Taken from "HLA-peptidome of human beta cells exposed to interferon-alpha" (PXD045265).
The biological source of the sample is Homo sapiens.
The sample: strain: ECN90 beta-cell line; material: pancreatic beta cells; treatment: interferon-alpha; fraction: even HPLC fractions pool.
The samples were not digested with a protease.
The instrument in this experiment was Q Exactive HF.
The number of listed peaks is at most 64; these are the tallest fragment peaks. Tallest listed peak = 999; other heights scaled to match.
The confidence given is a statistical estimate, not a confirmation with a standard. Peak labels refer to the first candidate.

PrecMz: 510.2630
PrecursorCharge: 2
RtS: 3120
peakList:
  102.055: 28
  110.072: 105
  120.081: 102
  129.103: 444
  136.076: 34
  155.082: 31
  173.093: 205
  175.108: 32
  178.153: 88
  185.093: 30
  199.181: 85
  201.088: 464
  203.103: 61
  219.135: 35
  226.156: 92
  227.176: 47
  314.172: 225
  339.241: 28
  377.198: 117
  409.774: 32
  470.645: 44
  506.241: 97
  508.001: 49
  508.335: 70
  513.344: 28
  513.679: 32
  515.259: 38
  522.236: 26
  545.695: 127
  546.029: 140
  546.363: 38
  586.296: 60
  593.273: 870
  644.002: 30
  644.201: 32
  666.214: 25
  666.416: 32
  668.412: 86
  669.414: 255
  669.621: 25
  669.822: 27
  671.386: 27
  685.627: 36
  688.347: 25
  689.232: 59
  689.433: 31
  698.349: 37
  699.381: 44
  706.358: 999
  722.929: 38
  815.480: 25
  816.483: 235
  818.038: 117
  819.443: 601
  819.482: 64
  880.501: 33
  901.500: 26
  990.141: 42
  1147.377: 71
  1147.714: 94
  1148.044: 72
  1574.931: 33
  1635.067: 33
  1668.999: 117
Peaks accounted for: 377.198 is y3 +MRA, 506.241 is y4 +E, 593.273 is y5 +S, 706.358 is y6 +L, 819.443 is y7 +I, 201.088 is b2 +AE, 314.172 is b3 +I, 688.347 is y6-H2O, 173.093 is a2, 199.181 is int IL-CO, 227.176 is int IL, 102.055 is immonium E
Leading candidate: AEILSEMRA, almost certain, 99%
Molecular formula: C42H74N12O15S
Error: -0.3 ppm
Backbone bonds with an ion: 5 of 8
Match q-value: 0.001
Protein: 2'-5'-oligoadenylate synthase 3 (OAS3, Q9Y6K5)
Taxon: Homo sapiens